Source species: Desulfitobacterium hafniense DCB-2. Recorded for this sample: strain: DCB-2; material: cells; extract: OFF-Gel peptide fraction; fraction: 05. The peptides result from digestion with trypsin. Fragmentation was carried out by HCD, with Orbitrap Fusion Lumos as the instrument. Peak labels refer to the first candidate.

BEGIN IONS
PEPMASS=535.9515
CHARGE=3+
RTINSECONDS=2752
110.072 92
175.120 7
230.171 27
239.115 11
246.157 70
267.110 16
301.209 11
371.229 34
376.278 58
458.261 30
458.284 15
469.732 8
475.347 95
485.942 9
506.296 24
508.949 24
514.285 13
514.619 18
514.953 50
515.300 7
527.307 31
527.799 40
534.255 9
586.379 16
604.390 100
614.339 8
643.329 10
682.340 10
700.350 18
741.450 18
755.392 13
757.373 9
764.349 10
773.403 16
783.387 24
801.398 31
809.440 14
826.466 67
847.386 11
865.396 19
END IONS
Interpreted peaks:
y1: 376.28
y2: 475.35
y3: 604.39
y4: 741.45
y4^2: 371.23
b1: 301.21
b5: 764.35
b6: 865.40
y3-18: 586.38
b6-18: 847.39
int TH: 239.12
int HE: 267.11
Imm-H: 110.07
whole tag: 230.17
Leading candidate: (+229.16)-AM(+31.99)NEGTHEVK(+229.16)
Estimated probability: 85%
Other possibilities: none in contention
Monoisotopic mass: 1604.8234 Da; Share of listed intensity explained: 47%; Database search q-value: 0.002; Protein match: Methyl-accepting chemotaxis sensory transducer (Dhaf_2112, B8FS10); Position in protein: 460-469; Observed mass: 1604.833 Da; Order not shown by the fragments: M2-G5